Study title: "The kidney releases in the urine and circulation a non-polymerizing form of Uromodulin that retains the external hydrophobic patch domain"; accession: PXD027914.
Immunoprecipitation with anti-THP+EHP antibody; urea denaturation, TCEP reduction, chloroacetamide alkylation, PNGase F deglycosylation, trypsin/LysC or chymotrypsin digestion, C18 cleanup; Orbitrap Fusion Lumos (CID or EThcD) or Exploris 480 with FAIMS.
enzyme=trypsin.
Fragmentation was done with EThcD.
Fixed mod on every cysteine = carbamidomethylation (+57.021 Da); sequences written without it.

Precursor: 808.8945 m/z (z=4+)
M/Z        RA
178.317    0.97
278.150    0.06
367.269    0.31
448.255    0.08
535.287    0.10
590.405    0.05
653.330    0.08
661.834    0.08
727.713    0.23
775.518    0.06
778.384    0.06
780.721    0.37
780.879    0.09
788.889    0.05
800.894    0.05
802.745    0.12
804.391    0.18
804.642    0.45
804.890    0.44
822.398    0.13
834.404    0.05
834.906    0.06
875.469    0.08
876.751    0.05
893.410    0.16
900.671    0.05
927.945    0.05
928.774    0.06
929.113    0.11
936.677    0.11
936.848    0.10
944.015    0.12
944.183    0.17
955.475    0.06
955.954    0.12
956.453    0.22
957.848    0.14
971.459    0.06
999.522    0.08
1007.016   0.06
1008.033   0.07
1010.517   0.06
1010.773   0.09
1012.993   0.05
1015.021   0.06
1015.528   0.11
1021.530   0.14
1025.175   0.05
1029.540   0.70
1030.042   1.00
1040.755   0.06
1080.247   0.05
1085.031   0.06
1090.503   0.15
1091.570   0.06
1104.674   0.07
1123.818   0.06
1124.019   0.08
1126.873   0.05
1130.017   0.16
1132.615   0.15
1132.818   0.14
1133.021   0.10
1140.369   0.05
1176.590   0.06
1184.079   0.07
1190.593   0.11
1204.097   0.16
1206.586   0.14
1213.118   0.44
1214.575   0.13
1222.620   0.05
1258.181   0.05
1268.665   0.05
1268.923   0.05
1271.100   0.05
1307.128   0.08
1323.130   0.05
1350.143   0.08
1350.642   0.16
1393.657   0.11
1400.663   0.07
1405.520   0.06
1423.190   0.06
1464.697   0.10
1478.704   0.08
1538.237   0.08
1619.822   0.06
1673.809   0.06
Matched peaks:
y7 778.384
y8 +D 893.410
y14++ 788.889
y17++ +GNY 955.954
z10 1090.503
z14++ 780.879
z22++ 1206.586
z23++ +E 1271.100
z25++ +SA 1350.143
z26++ +S 1393.657
z28++ +LG 1478.704
c2 +YP 278.150
c4 +LG 448.255
c5 +S 535.287
c8 +SAE 822.398
c16 1673.809
c19++ +NLK 1015.021
c27++ 1400.663
c28++ +Q 1464.697
c29++ +F 1538.237
precursor-H2O++++ 804.391
precursor-NH3++++ 804.642
precursor-NH3++++ M+1 804.890
y17++ M+1 956.453
c19++ M+1 1015.528
z25++ M+1 1350.642
Top candidate: YPLGSSAELFGSLGNYNLKDNVDGDGVQFR, 75% or YPLGSSAELFGSIGNYNLKDNVDGDGVQFR, 25%
Leucine and isoleucine cannot be told apart here.